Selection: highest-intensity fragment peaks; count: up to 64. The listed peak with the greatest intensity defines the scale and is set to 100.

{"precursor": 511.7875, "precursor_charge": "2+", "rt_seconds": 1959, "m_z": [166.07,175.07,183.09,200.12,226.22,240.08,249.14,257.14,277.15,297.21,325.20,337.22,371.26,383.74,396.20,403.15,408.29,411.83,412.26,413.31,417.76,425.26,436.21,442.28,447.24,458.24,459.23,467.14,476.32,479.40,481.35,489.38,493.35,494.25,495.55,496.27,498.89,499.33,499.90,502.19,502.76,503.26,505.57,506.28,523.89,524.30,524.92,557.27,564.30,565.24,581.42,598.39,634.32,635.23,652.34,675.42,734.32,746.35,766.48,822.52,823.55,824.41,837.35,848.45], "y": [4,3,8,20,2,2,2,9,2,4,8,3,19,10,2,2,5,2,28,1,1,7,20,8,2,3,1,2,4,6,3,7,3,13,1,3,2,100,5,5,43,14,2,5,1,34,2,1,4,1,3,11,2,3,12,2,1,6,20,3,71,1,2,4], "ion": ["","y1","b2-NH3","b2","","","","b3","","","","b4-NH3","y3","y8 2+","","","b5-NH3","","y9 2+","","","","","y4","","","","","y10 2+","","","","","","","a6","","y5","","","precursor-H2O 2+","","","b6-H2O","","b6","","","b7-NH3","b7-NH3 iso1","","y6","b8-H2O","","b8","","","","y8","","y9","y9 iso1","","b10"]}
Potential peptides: {"AQGPAVGAPVR": 0.99}
Mods: none | Chemical formula: C44H75N15O13 | Calculated mass: 1021.5669 Da | Share of listed intensity explained: 74% | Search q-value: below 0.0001 | Source protein: Uncharacterized protein (AB1Y20_003877, A0AB34J7X5) | Residues: 33-43 | Organism: Prymnesium parvum | Neutral mass: 1021.560 Da | Residues whose order the peaks leave open: P4-A5, P9-V10

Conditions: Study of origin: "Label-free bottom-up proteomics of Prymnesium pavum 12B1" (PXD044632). The specimen is from Prymnesium parvum. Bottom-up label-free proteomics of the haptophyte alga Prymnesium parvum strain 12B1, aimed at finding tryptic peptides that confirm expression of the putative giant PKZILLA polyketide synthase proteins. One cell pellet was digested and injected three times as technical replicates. Experimental condition: strain: 12B1; material: lyophilized cell pellet; extract: tryptic peptides (urea/SDS lysate). Digested with trypsin. Mass spectrometer: Orbitrap Fusion. Fragmentation method: CID. Fragment m/z values are accurate only to about 0.5.